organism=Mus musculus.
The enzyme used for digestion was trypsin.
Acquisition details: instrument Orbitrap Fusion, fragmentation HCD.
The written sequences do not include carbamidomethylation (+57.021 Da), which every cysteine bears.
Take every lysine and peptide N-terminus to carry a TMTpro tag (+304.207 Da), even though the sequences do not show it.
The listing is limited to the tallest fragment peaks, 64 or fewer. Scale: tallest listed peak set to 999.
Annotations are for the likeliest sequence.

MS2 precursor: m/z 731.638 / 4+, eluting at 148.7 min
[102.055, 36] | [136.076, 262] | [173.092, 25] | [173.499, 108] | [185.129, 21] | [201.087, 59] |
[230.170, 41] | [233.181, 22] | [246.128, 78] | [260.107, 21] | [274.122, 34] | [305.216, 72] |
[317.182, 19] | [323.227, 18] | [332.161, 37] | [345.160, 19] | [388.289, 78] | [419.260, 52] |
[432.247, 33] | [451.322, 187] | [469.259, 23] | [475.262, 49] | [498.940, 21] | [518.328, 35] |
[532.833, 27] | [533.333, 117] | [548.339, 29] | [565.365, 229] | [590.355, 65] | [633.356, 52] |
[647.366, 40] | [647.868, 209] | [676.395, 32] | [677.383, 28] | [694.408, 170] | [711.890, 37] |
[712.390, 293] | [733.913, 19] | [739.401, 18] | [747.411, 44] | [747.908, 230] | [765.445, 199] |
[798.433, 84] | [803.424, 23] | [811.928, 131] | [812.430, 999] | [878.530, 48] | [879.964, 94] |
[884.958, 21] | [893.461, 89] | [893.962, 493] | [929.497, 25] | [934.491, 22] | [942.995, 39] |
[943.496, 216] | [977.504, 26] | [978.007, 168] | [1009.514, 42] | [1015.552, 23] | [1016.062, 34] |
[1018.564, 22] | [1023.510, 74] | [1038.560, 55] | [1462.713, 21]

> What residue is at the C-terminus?
Lysine, symbol K.

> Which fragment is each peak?
451.322 (y1), 565.365 (y2), 694.408 (y3), 765.445 (y4), 878.530 (y5), 1038.560 (y6), 419.260 (b1), 518.328 (b2), 633.356 (b3), 533.333 (b4 2+), 590.355 (b5 2+), 647.868 (b6 2+), 712.390 (b7 2+), 747.908 (b8 2+), 812.430 (b9 2+), 893.962 (b10 2+), 943.496 (b11 2+), 1023.510 (b12 2+), 548.339 (y2-NH3), 676.395 (y3-H2O), 677.383 (y3-NH3), 739.401 (b8-NH3 2+), 803.424 (b9-H2O 2+), 884.958 (b10-H2O 2+), 934.491 (b11-H2O 2+), 173.092 (internal-EA-CO), 185.129 (internal-IA), 201.087 (internal-EA), 246.128 (internal-CI-CO), 260.107 (internal-VC), 274.122 (internal-CI), 345.160 (internal-CIA), 102.055 (immonium E), 136.076 (immonium Y), 305.216 (cleaved tag)

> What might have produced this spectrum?
NVDKNDEAEYVCIAENK
Match confidence: very high, 99%

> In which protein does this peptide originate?
Neural cell adhesion molecule 1 (Ncam1, P13595), residues 277 to 293.

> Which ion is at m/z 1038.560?
Peak m/z 1038.560 -> y6: the last 6 residues (CIAENK), charge 1+.

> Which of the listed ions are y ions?
y1, y2, y3, y4, y5 and y6.